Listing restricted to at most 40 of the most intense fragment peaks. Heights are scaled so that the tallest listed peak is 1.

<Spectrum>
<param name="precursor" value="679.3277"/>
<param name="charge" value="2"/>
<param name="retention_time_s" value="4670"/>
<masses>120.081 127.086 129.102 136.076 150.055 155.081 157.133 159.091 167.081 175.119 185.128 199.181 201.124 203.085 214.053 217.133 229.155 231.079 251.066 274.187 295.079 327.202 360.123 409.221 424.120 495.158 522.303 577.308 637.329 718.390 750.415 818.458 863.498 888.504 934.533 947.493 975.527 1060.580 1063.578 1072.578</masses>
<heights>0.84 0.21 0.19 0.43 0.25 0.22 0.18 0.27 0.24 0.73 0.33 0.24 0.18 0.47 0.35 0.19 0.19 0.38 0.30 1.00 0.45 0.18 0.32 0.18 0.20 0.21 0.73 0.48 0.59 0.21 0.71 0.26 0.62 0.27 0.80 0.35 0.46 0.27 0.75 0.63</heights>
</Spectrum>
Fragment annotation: 120.081 = F immonium, 157.133 = internal AL-CO, 175.119 = y1, 185.128 = internal AL, 231.079 = b2-CH4SO, 295.079 = b2, 360.123 = b3-CH4SO, 409.221 = y3, 424.120 = b3, 495.158 = b4, 522.303 = y4, 637.329 = y5, 750.415 = y6, 863.498 = y7, 934.533 = y8, 1063.578 = y9
First choice: M[Oxidation]M[Oxidation]EALLDLFSR, probability 0.99
Monoisotopic mass: 1356.6418 Da
Mass error: -0.7 ppm
Intensity explained: 51%
Protein: ubiquitinyl hydrolase 1 (PTSG_11701, F2TZU7)
Residues: 543-553
Residues the ladder does not order: F9-S10

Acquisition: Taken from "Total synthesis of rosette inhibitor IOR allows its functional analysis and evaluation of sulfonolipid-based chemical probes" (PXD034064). The protease used was trypsin.